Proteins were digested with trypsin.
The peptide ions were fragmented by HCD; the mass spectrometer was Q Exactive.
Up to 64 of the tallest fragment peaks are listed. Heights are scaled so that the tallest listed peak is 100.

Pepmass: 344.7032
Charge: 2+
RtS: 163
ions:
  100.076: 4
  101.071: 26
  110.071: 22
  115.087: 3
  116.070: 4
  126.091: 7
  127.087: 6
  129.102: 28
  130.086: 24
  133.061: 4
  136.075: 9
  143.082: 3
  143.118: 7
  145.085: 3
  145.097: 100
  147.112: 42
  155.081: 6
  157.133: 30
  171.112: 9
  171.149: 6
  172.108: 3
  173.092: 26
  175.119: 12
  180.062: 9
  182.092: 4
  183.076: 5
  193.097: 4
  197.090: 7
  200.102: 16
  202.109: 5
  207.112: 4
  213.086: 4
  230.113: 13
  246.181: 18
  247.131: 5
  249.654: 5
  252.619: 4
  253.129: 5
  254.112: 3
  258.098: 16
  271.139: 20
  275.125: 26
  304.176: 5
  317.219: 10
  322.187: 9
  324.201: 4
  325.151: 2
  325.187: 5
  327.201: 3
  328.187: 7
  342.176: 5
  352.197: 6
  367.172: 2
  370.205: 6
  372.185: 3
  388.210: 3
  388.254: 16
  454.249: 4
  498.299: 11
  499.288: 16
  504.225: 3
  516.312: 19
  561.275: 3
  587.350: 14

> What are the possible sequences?
TAQAAVK (almost certain, 99%)

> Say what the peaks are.
101.071 imm. Q, 115.087 internal AA-28, 129.102 y(1)-18, 130.086 y(1)-17, 143.082 internal AA, 143.118 internal AV-28, 145.097 a(2), 147.112 y(1), 155.081 b(2)-18, 171.112 internal AV, 172.108 internal AQ-28, 173.092 b(2), 200.102 internal AQ, 246.181 y(2), 271.139 internal AQA, 317.219 y(3), 342.176 internal AQAA, 370.205 internal QAAV, 372.185 b(4), 388.254 y(4), 499.288 y(5)-17, 516.312 y(5), 587.350 y(6)

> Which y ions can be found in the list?
y1, y2, y3, y4, y5 and y6.

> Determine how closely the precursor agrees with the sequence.
Computed m/z 344.7030, giving +0.4 ppm error.

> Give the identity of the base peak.
It is a(2) at m/z 145.097: the first 2 residues (TA), charge 1+, minus CO.

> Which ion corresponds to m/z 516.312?
Ion y(5) is the peak at m/z 516.312: the last 5 residues (QAAVK), charge 1+.